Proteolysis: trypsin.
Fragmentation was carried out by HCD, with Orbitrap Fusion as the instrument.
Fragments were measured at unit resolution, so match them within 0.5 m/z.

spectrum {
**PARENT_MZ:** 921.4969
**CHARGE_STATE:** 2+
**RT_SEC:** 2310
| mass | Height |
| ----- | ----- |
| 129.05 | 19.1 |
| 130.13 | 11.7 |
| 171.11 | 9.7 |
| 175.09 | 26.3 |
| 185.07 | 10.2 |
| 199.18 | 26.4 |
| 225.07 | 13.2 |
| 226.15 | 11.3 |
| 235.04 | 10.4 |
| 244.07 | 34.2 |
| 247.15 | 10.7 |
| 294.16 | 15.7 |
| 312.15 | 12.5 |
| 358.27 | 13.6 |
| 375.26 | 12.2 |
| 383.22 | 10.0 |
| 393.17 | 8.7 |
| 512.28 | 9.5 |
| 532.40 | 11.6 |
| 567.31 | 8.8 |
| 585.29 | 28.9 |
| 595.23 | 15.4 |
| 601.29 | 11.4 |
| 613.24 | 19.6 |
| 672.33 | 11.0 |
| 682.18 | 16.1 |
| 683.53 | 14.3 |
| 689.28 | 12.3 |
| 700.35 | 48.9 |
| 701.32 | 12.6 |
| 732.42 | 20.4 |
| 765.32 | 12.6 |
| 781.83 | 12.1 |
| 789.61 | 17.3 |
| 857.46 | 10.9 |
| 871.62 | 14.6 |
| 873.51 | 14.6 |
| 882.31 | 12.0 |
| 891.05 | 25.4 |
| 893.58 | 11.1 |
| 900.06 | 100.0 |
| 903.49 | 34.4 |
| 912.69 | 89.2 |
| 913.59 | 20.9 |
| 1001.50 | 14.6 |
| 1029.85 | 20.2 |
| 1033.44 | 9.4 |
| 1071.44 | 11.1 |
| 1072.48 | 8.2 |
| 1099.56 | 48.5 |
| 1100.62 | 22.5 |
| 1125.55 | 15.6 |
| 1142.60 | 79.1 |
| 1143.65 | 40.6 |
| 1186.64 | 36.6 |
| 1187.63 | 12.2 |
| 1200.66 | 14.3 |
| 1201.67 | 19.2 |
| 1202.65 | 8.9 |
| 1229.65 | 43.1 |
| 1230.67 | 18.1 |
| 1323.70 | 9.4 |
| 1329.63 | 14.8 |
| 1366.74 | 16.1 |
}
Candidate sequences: {"VFQTHSPVVDSISVK[Carbamyl]R": "moderate"}
Neutral mass: 1840.979 Da
Peak labels:
175.09,y1
247.15,b2
375.26,b3
532.40,y4
585.29,a5
595.23,b5-H2O
613.24,b5
672.33,a6
700.35,b6
701.32,b6+i
732.42,y6
912.69,p-H2O²⁺
1142.60,y10
1143.65,y10+i
1229.65,y11
1230.67,y11+i
1366.74,y12